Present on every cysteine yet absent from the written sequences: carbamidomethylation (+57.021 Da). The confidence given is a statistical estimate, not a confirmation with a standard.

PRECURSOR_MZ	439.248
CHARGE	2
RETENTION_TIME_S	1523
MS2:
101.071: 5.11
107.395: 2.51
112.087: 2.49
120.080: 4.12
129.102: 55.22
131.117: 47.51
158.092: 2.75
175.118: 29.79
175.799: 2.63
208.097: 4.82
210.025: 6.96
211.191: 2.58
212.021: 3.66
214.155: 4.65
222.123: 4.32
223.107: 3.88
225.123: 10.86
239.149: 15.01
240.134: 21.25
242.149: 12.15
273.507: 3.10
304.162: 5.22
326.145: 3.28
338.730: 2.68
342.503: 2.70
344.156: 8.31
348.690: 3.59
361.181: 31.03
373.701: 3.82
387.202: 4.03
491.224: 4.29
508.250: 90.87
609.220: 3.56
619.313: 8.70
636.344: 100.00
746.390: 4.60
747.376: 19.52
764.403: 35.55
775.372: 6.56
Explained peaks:
175.118	y1 +R
304.162	y2 +E
361.181	y3 +G
508.250	y4 +F
636.344	y5 +K
764.403	y6 +Q
242.149	b2 +LQ
158.092	y1-NH3
344.156	y3-NH3
491.224	y4-NH3
619.313	y5-NH3
746.390	y6-H2O
747.376	y6-NH3
373.701	y6-H2O²⁺
225.123	b2-NH3
214.155	a2
101.071	immonium Q
112.087	immonium R-NH3
120.080	immonium F
Peptide: LQKFGER
Conf.: 0.50
Also possible: IQKFGER (confidence 0.50)
The I/L forms fit the peaks equally well.

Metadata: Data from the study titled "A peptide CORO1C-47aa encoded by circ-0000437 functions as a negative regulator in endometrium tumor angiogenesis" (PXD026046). The origin of the sample is Homo sapiens. Proteins bound to the tagged peptide were pulled down from two endometrial cancer cell lines with anti-HA antibody and compared with IgG control pull-downs to find interaction partners. Anti-HA or IgG immunoprecipitates digested to peptides; Easy-nLC 1000 C18 nanoLC, 195 min acetonitrile gradient; LTQ Orbitrap Elite positive mode, data-dependent top-10 HCD MS/MS. Conditions of this sample: strain: HEC-1-B; material: cells; treatment: anti-HA immunoprecipitation. The proteins were cleaved with trypsin. Mass spectrometer LTQ Orbitrap Elite, fragmentation HCD.